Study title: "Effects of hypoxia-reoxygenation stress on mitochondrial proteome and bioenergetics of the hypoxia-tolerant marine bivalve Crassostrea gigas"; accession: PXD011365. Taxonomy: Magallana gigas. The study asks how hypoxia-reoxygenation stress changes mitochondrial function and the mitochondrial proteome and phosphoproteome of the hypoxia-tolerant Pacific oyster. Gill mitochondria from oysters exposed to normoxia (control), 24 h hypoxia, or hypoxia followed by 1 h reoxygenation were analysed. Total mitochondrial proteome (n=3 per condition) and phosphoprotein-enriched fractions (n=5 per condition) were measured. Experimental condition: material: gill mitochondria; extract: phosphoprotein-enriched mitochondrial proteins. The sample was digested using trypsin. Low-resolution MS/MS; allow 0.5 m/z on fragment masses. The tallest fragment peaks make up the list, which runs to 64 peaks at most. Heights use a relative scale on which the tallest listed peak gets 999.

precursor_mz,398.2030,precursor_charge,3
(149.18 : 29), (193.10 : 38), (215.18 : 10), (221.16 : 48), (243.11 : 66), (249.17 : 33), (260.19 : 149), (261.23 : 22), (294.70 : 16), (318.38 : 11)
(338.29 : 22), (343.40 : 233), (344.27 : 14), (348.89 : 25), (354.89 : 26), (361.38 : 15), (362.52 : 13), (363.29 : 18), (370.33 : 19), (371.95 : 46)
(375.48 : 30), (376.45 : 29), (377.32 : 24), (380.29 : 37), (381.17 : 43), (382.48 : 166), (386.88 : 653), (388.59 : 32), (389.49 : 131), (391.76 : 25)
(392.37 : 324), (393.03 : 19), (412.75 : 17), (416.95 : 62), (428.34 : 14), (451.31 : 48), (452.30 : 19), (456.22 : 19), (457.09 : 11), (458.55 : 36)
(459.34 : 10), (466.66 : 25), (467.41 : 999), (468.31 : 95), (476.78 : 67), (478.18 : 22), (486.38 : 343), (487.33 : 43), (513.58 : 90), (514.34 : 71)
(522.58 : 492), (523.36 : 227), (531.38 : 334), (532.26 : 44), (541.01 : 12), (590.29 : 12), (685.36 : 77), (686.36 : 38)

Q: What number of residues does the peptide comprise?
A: Peptide length = 9 residues.

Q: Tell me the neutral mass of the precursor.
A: Neutral mass = 3 × (m/z − 1.00728) = 1191.587 Da.

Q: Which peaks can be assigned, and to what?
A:
467.41 → y7++
531.38 → y8++
392.37 → p-H2O+++
343.40 → y5++
260.19 → b2+
685.36 → y5+
243.11 → b2-NH3+
416.95 → y6++
451.31 → y3+
371.95 → b6++
686.36 → y5+ iso1
338.29 → y2+
452.30 → y3+ iso1

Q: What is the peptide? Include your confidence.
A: MQTFPHLYR, 0.99

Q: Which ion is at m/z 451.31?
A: That's y3+ at m/z 451.31, in other words the last 3 residues (LYR), charge 1+.

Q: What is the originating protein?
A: Mitochondrial ornithine transporter 1 (A0A8W8MQB9), residues 63 to 71; number of other genes with the same peptide: 2.

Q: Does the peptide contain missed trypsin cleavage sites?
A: No missed sites.